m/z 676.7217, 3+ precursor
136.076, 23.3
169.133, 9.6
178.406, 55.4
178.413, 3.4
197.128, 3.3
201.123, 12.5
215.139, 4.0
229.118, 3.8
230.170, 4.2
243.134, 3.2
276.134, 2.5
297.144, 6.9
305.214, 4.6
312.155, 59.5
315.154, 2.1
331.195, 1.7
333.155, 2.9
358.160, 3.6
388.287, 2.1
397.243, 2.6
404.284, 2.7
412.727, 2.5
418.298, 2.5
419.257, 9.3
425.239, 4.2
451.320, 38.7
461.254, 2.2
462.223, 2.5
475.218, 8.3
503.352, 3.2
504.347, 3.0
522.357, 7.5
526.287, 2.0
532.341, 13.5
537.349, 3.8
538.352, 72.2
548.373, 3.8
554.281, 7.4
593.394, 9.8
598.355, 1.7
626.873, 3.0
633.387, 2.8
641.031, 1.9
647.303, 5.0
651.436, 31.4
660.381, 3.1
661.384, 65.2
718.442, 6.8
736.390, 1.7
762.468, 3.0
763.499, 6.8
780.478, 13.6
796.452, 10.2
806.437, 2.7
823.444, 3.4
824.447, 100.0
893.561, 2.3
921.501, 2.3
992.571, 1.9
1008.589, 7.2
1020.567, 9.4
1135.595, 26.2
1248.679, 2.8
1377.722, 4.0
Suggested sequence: (+304.21)-NIEYPVDLEISK(+304.21) (0.99)
Mods: a TMTpro tag on the N-terminus and a TMTpro tag on K12 | Calculated mass: 2027.1436 Da | Source protein: Ubiquitin carboxyl-terminal hydrolase 10 (USP10, Q14694) | Position in protein: 703-714 | Taxon: Homo sapiens | Neutral mass: 2027.143 Da
Annotated peaks: b4 at 824.447 | y2 at 538.352 | b3 at 661.384 | internal PVD at 312.155 | y1 at 451.320 | y3 at 651.436 | b7 at 1135.595 | imm. Y at 136.076 | y4 at 780.478 | b2 at 532.341 | internal IS at 201.123 | y11-H2O++ at 796.452 | internal PV-CO at 169.133 | b6 at 1020.567 | b1 at 419.257 | internal YPVD at 475.218 | internal PVDLE at 554.281 | y6 at 1008.589 | whole tag at 305.214 | internal PVDL at 425.239 | b9 at 1377.722 | internal IE-CO at 215.139 | internal DL at 229.118 | internal DLE at 358.160 | internal PV at 197.128 | internal IE at 243.134 | a2 at 504.347 | y4-H2O at 762.468 | a3 at 633.387 | b8 at 1248.679 | b4-H2O at 806.437 | b5 at 921.501 | y5 at 893.561 | a6 at 992.571

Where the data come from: The sample was prepared from Homo sapiens. Digestion protease: trypsin. Fragmentation: HCD; instrument: Orbitrap Fusion Lumos.